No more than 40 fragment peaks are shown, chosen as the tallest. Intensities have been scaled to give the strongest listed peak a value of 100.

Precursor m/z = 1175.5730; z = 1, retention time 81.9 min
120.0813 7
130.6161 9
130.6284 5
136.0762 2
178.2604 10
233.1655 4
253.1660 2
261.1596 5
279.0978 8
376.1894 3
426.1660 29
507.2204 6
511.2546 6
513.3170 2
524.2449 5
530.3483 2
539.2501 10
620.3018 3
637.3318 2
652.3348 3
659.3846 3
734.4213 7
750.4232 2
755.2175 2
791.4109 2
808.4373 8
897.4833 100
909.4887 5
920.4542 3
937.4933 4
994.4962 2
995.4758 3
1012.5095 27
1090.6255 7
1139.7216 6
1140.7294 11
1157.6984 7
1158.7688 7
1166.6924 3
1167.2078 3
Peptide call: YDFLIREGY
Match probability: 0.99
Mods: none | Molecular formula: C56H78N12O16 | Monoisotopic mass: 1174.5659 Da | Precursor mass error: -0.1 ppm | Explained intensity: 72% | Cleavages seen: 7 of 8 | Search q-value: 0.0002 | Protein match: Transcriptional adapter 2-alpha (TADA2A, O75478) | Protein positions: 431-439
Annotation: 524.2449 is y4, 637.3318 is y5, 897.4833 is y7, 1012.5095 is y8, 279.0978 is b2, 426.1660 is b3, 539.2501 is b4, 652.3348 is b5, 808.4373 is b6, 994.4962 is b8, 507.2204 is y4-NH3, 620.3018 is y5-NH3, 995.4758 is y8-NH3, 791.4109 is b6-NH3, 920.4542 is b7-NH3, 511.2546 is a4, 233.1655 is int(FL-CO), 261.1596 is int(FL), 376.1894 is int(DFL), 530.3483 is int(FLIR), 120.0813 is Imm-F, 136.0762 is Imm-Y

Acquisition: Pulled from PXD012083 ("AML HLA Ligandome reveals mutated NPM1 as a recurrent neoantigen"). Sample source (organism): Homo sapiens. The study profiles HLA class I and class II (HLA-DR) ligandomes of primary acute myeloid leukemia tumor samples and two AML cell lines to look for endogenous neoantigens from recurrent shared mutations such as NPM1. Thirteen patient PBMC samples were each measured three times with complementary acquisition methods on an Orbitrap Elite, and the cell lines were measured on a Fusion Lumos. Recorded for this sample: clinical group: acute myeloid leukemia; extract: HLA-bound peptides (immunoprecipitation). A protease was not used on the sample before the peptides were measured. The technique used to fragment the peptides was HCD.